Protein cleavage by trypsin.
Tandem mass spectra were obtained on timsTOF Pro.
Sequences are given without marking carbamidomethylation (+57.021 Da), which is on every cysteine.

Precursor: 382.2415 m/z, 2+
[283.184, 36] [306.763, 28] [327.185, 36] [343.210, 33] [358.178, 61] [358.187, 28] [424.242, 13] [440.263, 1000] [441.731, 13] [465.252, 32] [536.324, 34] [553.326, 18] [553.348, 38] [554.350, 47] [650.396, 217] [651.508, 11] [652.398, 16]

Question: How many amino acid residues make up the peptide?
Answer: Residues: 7.

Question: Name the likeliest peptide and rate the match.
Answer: LPLPAPR
Probability correct: 90%
Next best: n/a

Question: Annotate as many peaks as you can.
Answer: y3+ 343.21; y4+ 440.26; y5-NH3+ 536.32; y5+ 553.35; y6+ 650.40

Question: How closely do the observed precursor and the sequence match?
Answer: The expected m/z is 382.2449, making the error -8.8 ppm.

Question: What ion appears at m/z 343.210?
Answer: That peak, m/z 343.210, is y3+: the last 3 residues (APR), charge 1+.

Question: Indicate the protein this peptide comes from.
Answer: DUF1287 domain-containing protein (CCNA_01443, A0A0H3C837), residues 136 to 142.